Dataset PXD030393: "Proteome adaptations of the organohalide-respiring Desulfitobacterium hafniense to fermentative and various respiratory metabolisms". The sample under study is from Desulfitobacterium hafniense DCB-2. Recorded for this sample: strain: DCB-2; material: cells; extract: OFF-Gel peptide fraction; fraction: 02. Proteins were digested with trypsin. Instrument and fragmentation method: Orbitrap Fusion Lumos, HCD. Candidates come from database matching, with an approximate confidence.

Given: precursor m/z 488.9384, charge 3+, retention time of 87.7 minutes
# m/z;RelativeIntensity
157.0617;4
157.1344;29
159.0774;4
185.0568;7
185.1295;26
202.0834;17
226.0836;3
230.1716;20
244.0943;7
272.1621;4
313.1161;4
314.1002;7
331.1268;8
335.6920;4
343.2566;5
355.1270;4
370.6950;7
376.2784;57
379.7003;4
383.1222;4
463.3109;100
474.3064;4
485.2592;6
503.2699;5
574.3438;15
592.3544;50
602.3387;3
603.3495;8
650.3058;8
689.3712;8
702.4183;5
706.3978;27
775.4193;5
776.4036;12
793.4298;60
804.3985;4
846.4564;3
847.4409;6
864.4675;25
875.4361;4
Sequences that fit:
1. (+229.16)-EGSM(+15.99)IVESLVR | 90%
Monoisotopic mass: 1463.7857 Da
Bonds covered: 5 of 10
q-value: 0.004
Taxon: Desulfitobacterium hafniense
Neutral mass: 1463.793 Da
Order not fixed by the main ion series: E1-S3, S8-R11
Assigned peaks: {"474.31": "y4", "603.35": "y5 +E", "702.42": "y6 +V", "503.27": "b3 +(+229.16)-EGS", "650.31": "b4 +M(+15.99)", "485.26": "b3-H2O", "230.17": "intact tag"}